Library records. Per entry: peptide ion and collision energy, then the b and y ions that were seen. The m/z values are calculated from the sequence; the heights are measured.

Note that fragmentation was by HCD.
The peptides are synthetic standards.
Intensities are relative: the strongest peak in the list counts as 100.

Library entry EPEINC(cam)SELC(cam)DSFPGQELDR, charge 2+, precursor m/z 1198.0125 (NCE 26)
175.12; 7 = y1 / 227.10; 1 = b2 / 290.15; 5 = y2 / 356.15; 4 = b3 / 403.23; 7 = y3
469.23; 4 = b4 / 532.27; 10 = y4 / 583.27; 3 = b5 / 660.33; 2 = y5 / 717.35; 8 = y6
743.30; 2 = b6 / 814.41; 100 = y7 / 959.38; 3 = b8 / 961.47; 15 = y8 / 963.90; 2 = y16(2+)
1020.44; 2 = y17(2+) / 1048.51; 16 = y9 / 1072.46; 5 = b9 / 1133.49; 3 = y19(2+) / 1163.53; 13 = y10
1323.56; 26 = y11 / 1347.52; 2 = b11 / 1434.55; 2 = b12 / 1436.65; 17 = y12 / 1565.69; 8 = y13
1581.62; 4 = b13 / 1652.72; 11 = y14 / 1812.75; 6 = y15 / 1926.80; 12 = y16

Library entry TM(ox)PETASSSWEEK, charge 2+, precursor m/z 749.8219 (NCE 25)
249.09; 61 = b2 / 276.16; 1 = y2 / 475.19; 3 = b4 / 576.23; 1 = b5 / 591.28; 1 = y4
625.78; 67 = y11(2+) / 647.27; 1 = b6 / 678.31; 2 = y5 / 699.30; 3 = y12(2+) / 765.34; 2 = y6
852.37; 6 = y7 / 923.41; 7 = y8 / 1024.46; 10 = y9 / 1153.50; 2 = y10 / 1250.55; 100 = y11

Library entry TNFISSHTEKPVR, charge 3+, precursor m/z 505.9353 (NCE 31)
175.12; 8 = y1 / 216.10; 52 = b2 / 363.17; 12 = b3 / 371.24; 18 = y3 / 433.75; 21 = y7(2+)
477.26; 17 = y8(2+) / 499.34; 12 = y4 / 520.78; 100 = y9(2+) / 577.32; 54 = y10(2+) / 628.38; 9 = y5
650.85; 70 = y11(2+) / 707.88; 11 = y12(2+) / 729.43; 23 = y6 / 866.48; 7 = y7 / 953.52; 4 = y8
1040.55; 15 = y9

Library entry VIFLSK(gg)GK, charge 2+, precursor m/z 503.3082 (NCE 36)
147.11; 2 = y1 / 204.13; 11 = y2 / 213.16; 56 = b2 / 360.23; 9 = b3 / 446.27; 37 = y3
533.30; 100 = y4 / 646.39; 48 = y5 / 793.46; 94 = y6 / 906.54; 7 = y7

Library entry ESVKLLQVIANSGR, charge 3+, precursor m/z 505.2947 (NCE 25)
232.14; 1 = y2 / 252.63; 2 = y5(2+) / 309.17; 10 = y6(2+) / 319.17; 5 = y3 / 358.71; 2 = y7(2+)
399.74; 7 = b7(2+) / 433.22; 33 = y4 / 449.27; 7 = b8(2+) / 504.25; 100 = y5 / 505.82; 1 = b9(2+)
599.87; 2 = y11(2+) / 617.34; 45 = y6 / 649.40; 3 = y12(2+) / 670.41; 3 = b6 / 692.92; 1 = y13(2+)
716.40; 16 = y7 / 798.47; 16 = b7 / 897.54; 19 = b8

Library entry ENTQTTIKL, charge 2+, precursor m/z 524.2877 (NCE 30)
132.10; 33 = y1 / 244.09; 19 = b2 / 260.20; 100 = y2 / 345.14; 6 = b3 / 373.28; 16 = y3
402.74; 6 = y7(2+) / 459.77; 2 = y8(2+) / 473.20; 2 = b4 / 474.33; 34 = y4 / 575.38; 68 = y5
703.43; 26 = y6 / 804.48; 48 = y7 / 918.53; 8 = y8

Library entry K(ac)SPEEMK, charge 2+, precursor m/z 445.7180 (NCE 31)
147.11; 26 = y1 / 258.14; 32 = b2 / 278.15; 20 = y2 / 317.15; 11 = y5(2+) / 407.20; 11 = y3
536.24; 7 = y4 / 633.29; 100 = y5 / 720.32; 37 = y6

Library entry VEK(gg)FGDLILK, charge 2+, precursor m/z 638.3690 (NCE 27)
147.11; 21 = y1 / 229.12; 29 = b2 / 260.20; 31 = y2 / 373.28; 8 = y3 / 452.23; 1 = b7(2+)
471.26; 46 = b3 / 486.36; 14 = y4 / 508.77; 1 = b8(2+) / 524.31; 100 = y8(2+) / 588.83; 35 = y9(2+)
601.39; 4 = y5 / 618.32; 12 = b4 / 658.41; 44 = y6 / 675.35; 4 = b5 / 790.37; 3 = b6
805.48; 69 = y7 / 903.46; 5 = b7 / 1016.54; 10 = b8 / 1047.62; 35 = y8 / 1129.63; 6 = b9
1176.66; 4 = y9

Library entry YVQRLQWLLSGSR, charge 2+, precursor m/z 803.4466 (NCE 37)
175.12; 74 = y1 / 262.15; 10 = y2 / 263.14; 26 = b2 / 319.17; 14 = y3 / 391.20; 10 = b3
406.20; 29 = y4 / 473.76; 10 = y8(2+) / 487.76; 11 = b7(2+) / 519.29; 35 = y5 / 547.30; 31 = b4
632.37; 33 = y6 / 672.38; 8 = y11(2+) / 721.91; 9 = y12(2+) / 788.44; 54 = b6 / 818.45; 49 = y7
946.51; 79 = y8 / 974.52; 28 = b7 / 1059.59; 100 = y9 / 1087.60; 38 = b8 / 1200.69; 20 = b9
1287.72; 13 = b10

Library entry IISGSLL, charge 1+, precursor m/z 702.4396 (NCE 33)
132.10; 2 = y1 / 227.18; 90 = b2 / 245.19; 43 = y2 / 314.21; 32 = b3 / 332.22; 10 = y3
371.23; 21 = b4 / 458.26; 100 = b5 / 476.27; 24 = y5 / 571.34; 21 = b6 / 589.36; 8 = y6

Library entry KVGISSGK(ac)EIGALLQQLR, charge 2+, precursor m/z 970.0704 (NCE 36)
175.12; 29 = y1 / 285.19; 9 = b3 / 398.28; 11 = b4 / 544.32; 12 = y4 / 657.40; 11 = y5
770.49; 10 = y6 / 841.53; 9 = y7 / 898.55; 100 = y8 / 1011.63; 63 = y9 / 1140.67; 70 = y10
1310.78; 12 = y11 / 1367.80; 49 = y12 / 1454.83; 37 = y13 / 1541.86; 83 = y14 / 1711.97; 20 = y16

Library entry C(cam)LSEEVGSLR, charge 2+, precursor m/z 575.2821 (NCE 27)
175.12; 2 = y1 / 274.12; 27 = b2 / 288.20; 2 = y2 / 361.15; 10 = b3 / 375.24; 2 = y3
432.26; 19 = y4 / 490.20; 2 = b4 / 531.32; 14 = y5 / 619.24; 3 = b5 / 660.37; 17 = y6
718.31; 2 = b6 / 789.41; 17 = y7 / 876.44; 100 = y8 / 989.53; 5 = y9

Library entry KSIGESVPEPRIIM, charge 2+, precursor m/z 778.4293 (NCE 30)
216.13; 8 = b2 / 329.22; 8 = b3 / 386.24; 2 = b4 / 515.28; 10 = b5 / 590.82; 4 = b11(2+)
602.31; 6 = b6 / 629.38; 56 = y5 / 647.36; 4 = b12(2+) / 701.38; 25 = b7 / 703.90; 12 = b13(2+)
758.42; 2 = y6 / 855.48; 100 = y7 / 927.48; 12 = b9 / 954.54; 10 = y8 / 1041.58; 25 = y9
1170.62; 8 = y10 / 1227.64; 29 = y11 / 1340.72; 10 = y12 / 1427.76; 12 = y13